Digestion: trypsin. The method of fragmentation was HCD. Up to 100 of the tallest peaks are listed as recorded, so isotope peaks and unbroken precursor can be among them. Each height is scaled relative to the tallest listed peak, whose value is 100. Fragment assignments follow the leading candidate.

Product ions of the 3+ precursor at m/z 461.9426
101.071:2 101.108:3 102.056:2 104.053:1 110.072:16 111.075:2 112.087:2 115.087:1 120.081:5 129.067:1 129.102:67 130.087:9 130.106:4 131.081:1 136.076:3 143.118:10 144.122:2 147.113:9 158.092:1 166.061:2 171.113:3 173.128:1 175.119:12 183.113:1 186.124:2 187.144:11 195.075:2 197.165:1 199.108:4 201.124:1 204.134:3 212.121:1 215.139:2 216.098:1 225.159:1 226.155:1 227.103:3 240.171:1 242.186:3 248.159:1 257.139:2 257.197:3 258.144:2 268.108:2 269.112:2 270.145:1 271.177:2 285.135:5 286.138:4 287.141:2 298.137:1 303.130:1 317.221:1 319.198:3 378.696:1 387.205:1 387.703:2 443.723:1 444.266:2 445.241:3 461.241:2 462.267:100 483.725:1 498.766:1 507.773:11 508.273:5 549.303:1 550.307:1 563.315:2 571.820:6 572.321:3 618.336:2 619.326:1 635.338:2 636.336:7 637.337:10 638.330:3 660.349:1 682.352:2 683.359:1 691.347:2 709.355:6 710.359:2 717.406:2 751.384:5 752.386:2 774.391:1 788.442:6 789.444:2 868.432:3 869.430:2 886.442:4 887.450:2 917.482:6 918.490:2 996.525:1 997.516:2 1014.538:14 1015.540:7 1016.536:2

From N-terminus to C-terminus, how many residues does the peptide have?
11 residues long.

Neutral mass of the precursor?
1382.806 Da [(m/z − 1.00728) × 3].

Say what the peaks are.
147.113: y1 +K, 618.336: y4 +RWE, 717.406: y5 +V, 788.442: y6 +A, 917.482: y7 +E, 1014.538: y8 +P, 507.773: y8^2, 571.820: y9^2 +K, 242.186: b2 +LK, 129.102: y1-18, 130.087: y1-17, 258.144: y2-18, 996.525: y8-18, 997.516: y8-17, 498.766: y8-18^2, 225.159: b2-17, 101.108: Imm-K, 102.056: Imm-E, 112.087: Imm-R-17, 130.106: y1-18 isotope, 508.273: y8^2 isotope, 572.321: y9^2 isotope, 789.444: y6 isotope, 918.490: y7 isotope, 1015.540: y8 isotope, 1016.536: y8 2nd isotope

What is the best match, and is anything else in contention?
LKKPEAVRWEK [almost certain, 99%]

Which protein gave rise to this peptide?
Protein SGT1 homolog (SUGT1, Q9Y2Z0), residues 246 to 256.

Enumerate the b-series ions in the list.
b2.

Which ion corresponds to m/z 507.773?
Ion: y8^2. m/z: 507.773. Corresponds to the last 8 residues (PEAVRWEK), charge 2+.